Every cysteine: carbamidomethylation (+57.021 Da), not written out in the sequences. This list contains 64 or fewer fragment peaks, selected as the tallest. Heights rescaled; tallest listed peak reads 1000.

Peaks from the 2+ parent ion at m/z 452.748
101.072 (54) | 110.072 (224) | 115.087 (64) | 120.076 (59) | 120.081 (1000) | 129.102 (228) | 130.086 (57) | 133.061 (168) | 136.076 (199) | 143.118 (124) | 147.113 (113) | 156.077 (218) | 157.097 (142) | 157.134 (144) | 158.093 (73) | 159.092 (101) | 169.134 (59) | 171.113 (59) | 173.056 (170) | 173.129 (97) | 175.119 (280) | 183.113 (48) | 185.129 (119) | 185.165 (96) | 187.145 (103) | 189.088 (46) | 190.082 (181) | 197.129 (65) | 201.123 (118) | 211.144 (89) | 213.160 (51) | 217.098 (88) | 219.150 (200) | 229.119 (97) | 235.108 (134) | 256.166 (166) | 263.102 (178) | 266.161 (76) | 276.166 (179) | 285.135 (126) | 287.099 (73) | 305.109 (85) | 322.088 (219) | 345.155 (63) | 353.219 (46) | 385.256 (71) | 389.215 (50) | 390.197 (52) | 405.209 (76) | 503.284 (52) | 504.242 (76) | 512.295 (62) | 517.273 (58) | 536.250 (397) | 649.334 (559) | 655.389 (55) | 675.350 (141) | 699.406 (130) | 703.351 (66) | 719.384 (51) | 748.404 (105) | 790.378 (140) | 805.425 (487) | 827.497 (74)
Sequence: VGVLMETR
Match probability: 0.99
Modified residues: none
Elemental formula: C38H69N11O12S
Calculated mass: 903.4848 Da
Backbone bonds with an ion: 7 of 7
Protein match: Possible bifunctional enzyme long-chain acyl-CoA synthase and lipase (Rv1683, O33185)
Location: 501-508
Protein's organism: Mycobacterium tuberculosis
Precursor neutral mass: 903.481 Da
Fragment annotation:
175.12: y1
276.17: y2
405.21: y3
536.25: y4
649.33: y5
748.40: y6
805.43: y7
157.10: b2
256.17: b3
158.09: y1-17
129.10: a2

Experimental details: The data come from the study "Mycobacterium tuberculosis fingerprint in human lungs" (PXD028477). The study covers Homo sapiens and Mycobacterium tuberculosis H37Rv. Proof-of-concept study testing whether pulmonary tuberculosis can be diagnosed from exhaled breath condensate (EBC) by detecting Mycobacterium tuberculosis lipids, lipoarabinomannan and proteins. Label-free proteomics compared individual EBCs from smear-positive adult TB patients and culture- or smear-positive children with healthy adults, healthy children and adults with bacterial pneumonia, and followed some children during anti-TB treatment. Sample conditions: material: exhaled breath condensate; extract: total protein, trypsin digest. Digestion of the proteins employed trypsin. The spectra were recorded on Q Exactive HF-X.